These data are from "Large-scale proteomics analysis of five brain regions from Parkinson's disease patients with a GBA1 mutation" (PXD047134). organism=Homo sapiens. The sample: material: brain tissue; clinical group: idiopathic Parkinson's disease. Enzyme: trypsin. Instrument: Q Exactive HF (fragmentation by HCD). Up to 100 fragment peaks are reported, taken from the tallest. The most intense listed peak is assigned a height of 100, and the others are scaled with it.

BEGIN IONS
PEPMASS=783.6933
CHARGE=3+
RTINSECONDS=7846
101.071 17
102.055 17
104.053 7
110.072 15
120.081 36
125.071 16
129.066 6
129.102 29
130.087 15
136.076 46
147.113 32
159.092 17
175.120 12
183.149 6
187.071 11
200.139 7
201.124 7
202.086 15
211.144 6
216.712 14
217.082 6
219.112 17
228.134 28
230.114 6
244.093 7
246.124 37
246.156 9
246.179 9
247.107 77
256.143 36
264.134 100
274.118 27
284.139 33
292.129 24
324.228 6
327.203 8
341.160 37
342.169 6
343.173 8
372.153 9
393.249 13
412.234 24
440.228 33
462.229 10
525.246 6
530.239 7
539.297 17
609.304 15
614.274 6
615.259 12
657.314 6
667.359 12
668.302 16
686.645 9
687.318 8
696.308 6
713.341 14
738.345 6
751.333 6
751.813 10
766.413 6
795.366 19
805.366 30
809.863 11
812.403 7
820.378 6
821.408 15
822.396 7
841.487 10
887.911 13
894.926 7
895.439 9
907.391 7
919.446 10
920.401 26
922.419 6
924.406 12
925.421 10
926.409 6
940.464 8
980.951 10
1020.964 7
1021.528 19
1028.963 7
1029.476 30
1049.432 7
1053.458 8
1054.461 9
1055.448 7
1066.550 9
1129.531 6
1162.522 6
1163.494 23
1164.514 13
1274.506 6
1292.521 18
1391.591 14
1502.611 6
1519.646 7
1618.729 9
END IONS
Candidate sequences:
#1 QYPWGVVQVENEN(deam)HC(cam)DFVK: confident
Mods: deamidation on N13 and carbamidomethylation on C15
Elemental formula: C105H149N27O33S
Backbone bonds with an ion: 15 of 18
Residues the ladder does not order: Q1-Y2, G5-V6, C15-D16
Fragment annotation: a1 = 101.071, E immonium = 102.055, H immonium = 110.072, F immonium = 120.081, y1-H2O = 129.102, y1-NH3 = 130.087, Y immonium = 136.076, y1 = 147.113, W immonium = 159.092, int VQ-CO = 200.139, int VQ = 228.134, int EN = 244.093, y4-NH3²⁺ = 246.124, y2 = 246.179, int PW-CO = 256.143, a2 = 264.134, b2-H2O = 274.118, int PW = 284.139, b2 = 292.129, int VVQ = 327.203, int PWG = 341.160, b3-NH3 = 372.153, y3 = 393.249, int PWGV = 440.228, int PWGVV = 539.297, b5-H2O = 614.274, b5-NH3 = 615.259, int PWGVVQ = 667.359, y5 = 668.302, y11²⁺ = 696.308, b6-H2O = 713.341, y12-H2O²⁺ = 751.333, y12-NH3²⁺ = 751.813, y6 = 805.366, y13²⁺ = 809.863, b7-H2O = 812.403, y15²⁺ = 887.911, y7 = 920.401, b8-H2O = 940.464, y16²⁺ = 980.951, y17-NH3²⁺ = 1020.964, y17²⁺ = 1029.476, y8 = 1049.432, y9 = 1163.494, y10-H2O = 1274.506, y10 = 1292.521, y11 = 1391.591, y12-NH3 = 1502.611, y12 = 1519.646, y13 = 1618.729